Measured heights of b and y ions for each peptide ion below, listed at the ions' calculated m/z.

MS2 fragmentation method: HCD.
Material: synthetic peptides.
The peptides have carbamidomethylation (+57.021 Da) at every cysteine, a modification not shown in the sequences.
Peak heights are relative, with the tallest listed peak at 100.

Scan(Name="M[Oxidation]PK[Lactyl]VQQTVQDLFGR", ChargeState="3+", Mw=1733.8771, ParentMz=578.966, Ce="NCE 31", msms={175.119: (31, "y1+"), 232.140: (15, "y2+"), 245.095: (3, "b2+"), 246.650: (1, "y4++"), 304.164: (3, "y5++"), 336.673: (17, "b5++"), 368.193: (3, "y6++"), 379.209: (18, "y3+"), 400.702: (10, "b6++"), 445.212: (14, "b3+"), 468.251: (1, "y8++"), 492.293: (37, "y4+"), 500.760: (1, "b8++"), 544.280: (31, "b4+"), 596.309: (1, "y10++"), 607.320: (42, "y5+"), 672.339: (24, "b5+"), 735.378: (100, "y6+"), 800.397: (11, "b6+"), 834.447: (21, "y7+"), 901.445: (7, "b7+"), 935.495: (9, "y8+"), 1000.513: (1, "b8+"), 1063.553: (1, "y9+"), 1243.599: (3, "b10+")})

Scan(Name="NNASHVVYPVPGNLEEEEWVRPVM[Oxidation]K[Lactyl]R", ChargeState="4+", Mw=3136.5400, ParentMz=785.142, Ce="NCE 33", msms={175.119: (10, "y1+"), 229.093: (2, "b2+"), 240.135: (1, "y5+++"), 312.148: (2, "b6++"), 361.683: (3, "b7++"), 375.235: (2, "y2+"), 443.214: (7, "b8++"), 491.741: (12, "b9++"), 524.221: (11, "b5+"), 541.275: (2, "b10++"), 580.324: (6, "y8++"), 623.290: (22, "b6+"), 644.845: (2, "y9++"), 686.342: (27, "y16+++"), 709.366: (5, "y10++"), 718.392: (4, "y5+"), 722.358: (37, "b7+"), 773.888: (12, "y11++"), 838.409: (19, "y12++"), 885.421: (62, "b8+"), 894.951: (5, "y13++"), 951.973: (7, "y14++"), 980.483: (18, "y15++"), 982.474: (3, "b9+"), 988.483: (7, "b25+++"), 1029.010: (100, "y16++"), 1078.544: (3, "y17++"), 1081.542: (15, "b10+"), 1127.070: (4, "y18++")})

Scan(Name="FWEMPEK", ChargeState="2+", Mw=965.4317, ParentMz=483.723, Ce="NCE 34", msms={147.113: (22, "y1+"), 276.155: (11, "y2+"), 334.155: (15, "b2+"), 373.208: (100, "y3+"), 504.249: (28, "y4+"), 633.291: (28, "y5+"), 819.371: (24, "y6+")})

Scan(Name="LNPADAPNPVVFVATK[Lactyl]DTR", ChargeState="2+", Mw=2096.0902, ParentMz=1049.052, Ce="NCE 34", msms={175.119: (10, "y1+"), 228.134: (15, "b2+"), 276.167: (31, "y2+"), 325.187: (4, "b3+"), 391.194: (4, "y3+"), 396.224: (2, "b4+"), 511.251: (3, "b5+"), 582.288: (11, "b6+"), 591.310: (3, "y4+"), 692.357: (8, "y5+"), 763.394: (18, "y6+"), 862.463: (14, "y7+"), 935.489: (5, "y17++"), 1009.531: (30, "y8+"), 1108.600: (23, "y9+"), 1207.668: (6, "y10+"), 1304.721: (57, "y11+"), 1418.764: (10, "y12+"), 1515.817: (100, "y13+"), 1586.854: (12, "y14+"), 1701.881: (10, "y15+"), 1772.918: (2, "y16+"), 1869.970: (2, "y17+")})

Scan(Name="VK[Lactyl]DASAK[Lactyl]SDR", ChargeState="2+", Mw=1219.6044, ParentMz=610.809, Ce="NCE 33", msms={175.119: (8, "y1+"), 290.146: (1, "y2+"), 300.192: (15, "b2+"), 368.185: (1, "y6++"), 377.178: (6, "y3+"), 415.219: (11, "b3+"), 486.256: (2, "b4+"), 561.275: (10, "y9++"), 573.288: (1, "b5+"), 577.294: (6, "y4+"), 644.325: (1, "b6+"), 648.331: (10, "y5+"), 735.363: (20, "y6+"), 806.400: (31, "y7+"), 921.427: (100, "y8+"), 1121.543: (12, "y9+")})

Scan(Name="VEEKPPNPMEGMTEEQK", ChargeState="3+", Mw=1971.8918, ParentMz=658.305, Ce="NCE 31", msms={147.113: (60, "y1+"), 229.118: (100, "b2+"), 267.132: (17, "y4++"), 275.171: (22, "y2+"), 340.684: (12, "b6++"), 397.706: (12, "b7++"), 404.214: (10, "y3+"), 446.232: (55, "b8++"), 486.256: (15, "b4+"), 511.752: (9, "b9++"), 533.257: (6, "y4+"), 576.274: (5, "b10++"), 583.309: (5, "b5+"), 590.255: (28, "y10++"), 634.304: (13, "y5+"), 647.276: (6, "y11++"), 695.802: (5, "y12++"), 744.329: (86, "y13++"), 765.345: (8, "y6+"), 794.404: (69, "b7+"), 808.376: (6, "y14++"), 822.366: (41, "y7+"), 872.898: (4, "y15++"), 891.457: (19, "b8+"), 937.419: (2, "y16++"), 951.409: (57, "y8+"), 1022.498: (1, "b9+"), 1082.449: (23, "y9+"), 1179.502: (18, "y10+"), 1293.545: (2, "y11+"), 1390.598: (2, "y12+"), 1487.651: (2, "y13+")})

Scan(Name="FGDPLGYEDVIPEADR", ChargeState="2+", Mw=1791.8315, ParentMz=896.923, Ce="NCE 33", msms={175.119: (90, "y1+"), 205.097: (6, "b2+"), 290.146: (8, "y2+"), 320.124: (24, "b3+"), 361.183: (13, "y3+"), 417.177: (8, "b4+"), 530.261: (13, "b5+"), 587.278: (100, "y5+"), 587.282: (100, "b6+"), 700.362: (23, "y6+"), 799.431: (20, "y7+"), 914.458: (30, "y8+"), 1043.500: (40, "y9+"), 1206.564: (23, "y10+"), 1206.568: (23, "b11+"), 1263.585: (43, "y11+"), 1376.669: (10, "y12+")})

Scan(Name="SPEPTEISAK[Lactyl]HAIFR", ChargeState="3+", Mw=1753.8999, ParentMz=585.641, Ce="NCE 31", msms={175.119: (41, "y1+"), 185.092: (90, "b2+"), 314.135: (41, "b3+"), 322.187: (23, "y2+"), 411.187: (6, "b4+"), 422.245: (11, "y6++"), 435.271: (18, "y3+"), 457.764: (10, "y7++"), 501.280: (35, "y8++"), 506.309: (46, "y4+"), 557.822: (19, "y9++"), 622.343: (27, "y10++"), 625.307: (1, "b11++"), 641.278: (4, "b6+"), 643.367: (41, "y5+"), 672.867: (19, "y11++"), 717.367: (1, "b13++"), 721.394: (100, "y12++"), 754.362: (3, "b7+"), 785.915: (13, "y13++"), 841.394: (1, "b8+"), 843.484: (21, "y6+"), 912.431: (1, "b9+"), 914.521: (27, "y7+"), 1001.553: (45, "y8+"), 1114.637: (16, "y9+"), 1243.679: (4, "y10+"), 1344.727: (9, "y11+")})

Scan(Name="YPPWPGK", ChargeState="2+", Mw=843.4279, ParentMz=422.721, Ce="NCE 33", msms={147.113: (24, "y1+"), 204.134: (10, "y2+"), 261.123: (3, "b2+"), 292.663: (4, "y5++"), 301.187: (100, "y3+"), 341.190: (25, "y6++"), 487.266: (7, "y4+"), 584.319: (16, "y5+"), 681.372: (8, "y6+")})

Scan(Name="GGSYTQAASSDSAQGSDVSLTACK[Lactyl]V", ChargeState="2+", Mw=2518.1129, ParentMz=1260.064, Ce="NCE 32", msms={118.086: (1, "y1+"), 202.082: (5, "b3+"), 318.202: (100, "y2+"), 365.146: (3, "b4+"), 594.252: (4, "b6+"), 665.289: (11, "b7+"), 736.326: (26, "b8+"), 823.358: (11, "b9+"), 1025.417: (2, "b11+"), 1027.471: (3, "y20++"), 1112.449: (2, "b12+"), 1183.486: (3, "b13+"), 1203.042: (3, "y23++"), 1311.545: (5, "b14+"), 1368.566: (1, "b15+")})

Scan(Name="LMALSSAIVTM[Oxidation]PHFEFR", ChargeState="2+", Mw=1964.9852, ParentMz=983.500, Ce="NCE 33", msms={175.119: (69, "y1+"), 245.132: (83, "b2+"), 316.169: (100, "b3+"), 451.230: (28, "y3+"), 832.410: (100, "y6+"), 979.445: (26, "y7+"), 1080.493: (32, "y8+"), 1179.562: (31, "y9+"), 1292.646: (34, "y10+"), 1537.747: (34, "y13+")})